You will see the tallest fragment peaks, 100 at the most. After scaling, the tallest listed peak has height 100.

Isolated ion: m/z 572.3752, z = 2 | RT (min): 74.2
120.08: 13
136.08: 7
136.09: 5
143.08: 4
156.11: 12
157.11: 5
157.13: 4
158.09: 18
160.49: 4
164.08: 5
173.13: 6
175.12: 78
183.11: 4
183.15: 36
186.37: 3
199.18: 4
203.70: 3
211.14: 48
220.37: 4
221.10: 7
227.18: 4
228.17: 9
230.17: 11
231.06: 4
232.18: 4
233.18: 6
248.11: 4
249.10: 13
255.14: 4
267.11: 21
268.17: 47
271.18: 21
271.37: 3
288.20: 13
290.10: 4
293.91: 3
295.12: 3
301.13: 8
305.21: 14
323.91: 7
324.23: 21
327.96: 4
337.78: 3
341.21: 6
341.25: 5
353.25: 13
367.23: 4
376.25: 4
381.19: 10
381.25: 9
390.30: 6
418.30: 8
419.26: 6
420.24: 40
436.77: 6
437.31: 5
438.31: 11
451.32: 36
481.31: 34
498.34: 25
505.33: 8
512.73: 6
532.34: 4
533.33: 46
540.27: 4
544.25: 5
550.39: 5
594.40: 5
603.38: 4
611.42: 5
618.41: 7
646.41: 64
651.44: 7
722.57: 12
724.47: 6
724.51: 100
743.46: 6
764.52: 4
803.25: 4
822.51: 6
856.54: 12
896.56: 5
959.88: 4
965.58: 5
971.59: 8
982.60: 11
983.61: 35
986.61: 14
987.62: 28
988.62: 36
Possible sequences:
  [TMTpro]-DLLPLLR, 50%
  [TMTpro]-DLLPLIR, 50%
These differ only by I and L, which have the same mass.
Measured neutral mass: 1142.736 Da
Interpreted peaks for the first candidate: 175.12 = y1+, 288.20 = y2+, 498.34 = y4+, 611.42 = y5+, 724.51 = y6+, 420.24 = b1+, 533.33 = b2+, 646.41 = b3+, 743.46 = b4+, 856.54 = b5+, 157.11 = y1-H2O+, 158.09 = y1-NH3+, 271.18 = y2-NH3+, 481.31 = y4-NH3+, 594.40 = y5-NH3+, 505.33 = a2+, 618.41 = a3+, 183.15 = int LP-CO, 199.18 = int LL-CO, 211.14 = int LP, 227.18 = int LL, 324.23 = int LLP, 437.31 = int LLPL, 305.21 = whole tag

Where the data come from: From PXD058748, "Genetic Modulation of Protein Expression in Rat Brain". The sample was sourced from Rattus norvegicus. Recorded for this sample: material: whole brain. The proteins underwent trypsin digestion. Fragmentation: HCD; instrument: Orbitrap Fusion.